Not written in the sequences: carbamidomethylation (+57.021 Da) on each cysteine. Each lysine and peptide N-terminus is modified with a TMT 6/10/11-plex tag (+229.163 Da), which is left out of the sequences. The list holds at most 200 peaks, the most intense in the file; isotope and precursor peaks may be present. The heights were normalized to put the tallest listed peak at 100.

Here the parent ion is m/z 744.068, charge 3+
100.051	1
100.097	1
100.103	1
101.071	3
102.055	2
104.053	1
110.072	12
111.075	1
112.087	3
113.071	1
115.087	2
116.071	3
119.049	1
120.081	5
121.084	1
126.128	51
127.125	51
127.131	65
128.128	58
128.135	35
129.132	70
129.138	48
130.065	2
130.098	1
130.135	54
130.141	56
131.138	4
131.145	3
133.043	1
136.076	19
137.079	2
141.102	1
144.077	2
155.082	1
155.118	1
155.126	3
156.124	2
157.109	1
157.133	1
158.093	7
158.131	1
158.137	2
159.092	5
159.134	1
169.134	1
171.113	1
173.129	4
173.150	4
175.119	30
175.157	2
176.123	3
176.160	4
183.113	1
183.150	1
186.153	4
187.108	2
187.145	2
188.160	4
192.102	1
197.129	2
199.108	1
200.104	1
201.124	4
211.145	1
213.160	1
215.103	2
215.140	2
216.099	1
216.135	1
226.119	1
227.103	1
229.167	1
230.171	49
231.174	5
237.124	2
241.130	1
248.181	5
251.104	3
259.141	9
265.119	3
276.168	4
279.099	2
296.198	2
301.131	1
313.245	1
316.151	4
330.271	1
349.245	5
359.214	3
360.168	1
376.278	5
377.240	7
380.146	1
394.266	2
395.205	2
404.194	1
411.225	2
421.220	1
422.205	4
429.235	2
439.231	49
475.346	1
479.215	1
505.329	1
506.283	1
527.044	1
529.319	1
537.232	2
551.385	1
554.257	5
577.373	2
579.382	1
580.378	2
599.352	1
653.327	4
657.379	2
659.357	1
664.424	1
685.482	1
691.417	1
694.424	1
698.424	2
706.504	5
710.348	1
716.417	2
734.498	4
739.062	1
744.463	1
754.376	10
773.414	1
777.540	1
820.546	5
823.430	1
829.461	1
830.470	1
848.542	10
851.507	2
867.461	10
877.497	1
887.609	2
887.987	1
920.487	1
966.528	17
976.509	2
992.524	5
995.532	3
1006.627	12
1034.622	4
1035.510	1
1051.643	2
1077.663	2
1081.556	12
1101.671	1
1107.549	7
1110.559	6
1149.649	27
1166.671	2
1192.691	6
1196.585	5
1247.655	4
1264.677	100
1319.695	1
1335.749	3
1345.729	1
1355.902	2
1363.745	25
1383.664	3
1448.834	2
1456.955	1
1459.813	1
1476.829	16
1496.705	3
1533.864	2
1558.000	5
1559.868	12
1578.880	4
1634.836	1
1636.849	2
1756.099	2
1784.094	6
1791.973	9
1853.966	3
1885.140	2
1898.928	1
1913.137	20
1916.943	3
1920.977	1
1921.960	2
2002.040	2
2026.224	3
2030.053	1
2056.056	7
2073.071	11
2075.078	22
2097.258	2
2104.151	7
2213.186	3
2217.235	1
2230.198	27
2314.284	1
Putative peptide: FKNWDDVLTVDYTR (confidence 99%)
Modified residues: only the fixed ones; Share of listed intensity explained: 79%; Cleavages seen: 13 of 13; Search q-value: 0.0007
Assignments: immonium R-17 at 112.087, immonium F at 120.081, immonium F 13C at 121.084, reporter ion at 126.128, reporter ion at 127.125, reporter ion at 127.131, reporter ion at 128.128, reporter ion at 128.135, reporter ion at 129.132, reporter ion at 129.138, reporter ion at 130.135, reporter ion at 130.141, reporter ion at 131.138, reporter ion at 131.145, immonium Y at 136.076, immonium Y 13C at 137.079, y1-18 at 157.109, y1-17 at 158.093, immonium W at 159.092, internal TV-28 at 173.129, y1 at 175.119, y1 13C at 176.123, internal TV-18 at 183.113, internal DV-28 at 187.108, internal LT-28 at 187.145, internal LT-18 at 197.129, internal TV at 201.124, internal VL at 213.160, internal DV at 215.103, internal LT at 215.140, tag ion at 230.171, tag ion 13C at 231.174, internal YT-28 at 237.124, internal DY-28 at 251.104, y2-17 at 259.141, internal YT at 265.119, y2 at 276.168, internal DY at 279.099, internal NW at 301.131, internal TVD at 316.151, a1 at 349.245, b1 at 377.240, internal DYT at 380.146, y3-18 at 421.220, y3-17 at 422.205, internal DVLT at 429.235, y3 at 439.231, internal TVDY at 479.215, y4-17 at 537.232, y4 at 554.257, y5 at 653.327, a2 at 706.504, b2 at 734.498, y6 at 754.376, internal KNWD at 773.414, a3 at 820.546, b10-17^2 at 830.470, b3 at 848.542, y7 at 867.461, y8 at 966.528, a4 at 1006.627, b4 at 1034.622, y9 at 1081.556, b5 at 1149.649, y10 at 1196.585, b6-17 at 1247.655, b6 at 1264.677, a7 at 1335.749, b7-18 at 1345.729, b7 at 1363.745, a8 at 1448.834, b8-17 at 1459.813, b8 at 1476.829, y12 at 1496.705, b9-18 at 1559.868, b11 at 1791.973, y13 at 1853.966, p at 2230.198

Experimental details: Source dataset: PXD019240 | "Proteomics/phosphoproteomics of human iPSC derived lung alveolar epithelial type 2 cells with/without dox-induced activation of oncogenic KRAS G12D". The specimen is from Homo sapiens. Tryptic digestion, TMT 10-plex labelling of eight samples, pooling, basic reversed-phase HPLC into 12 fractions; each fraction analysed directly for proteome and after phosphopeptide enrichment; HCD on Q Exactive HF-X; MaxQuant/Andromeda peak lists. Experimental condition: strain: iPSC line with NKX2-1 GFP and SFTPC tdTomato reporters; material: iPSC-derived alveolar epithelial type 2 cells; genotype: doxycycline-inducible KRAS G12D in AAVS1; extract: whole proteome; tmt mix: doxycycline vs vehicle. Proteolysis was carried out with trypsin. Acquisition was done on Q Exactive HF-X. The peak lists were processed by MaxQuant, which moves fragments of known charge to their 1+ m/z.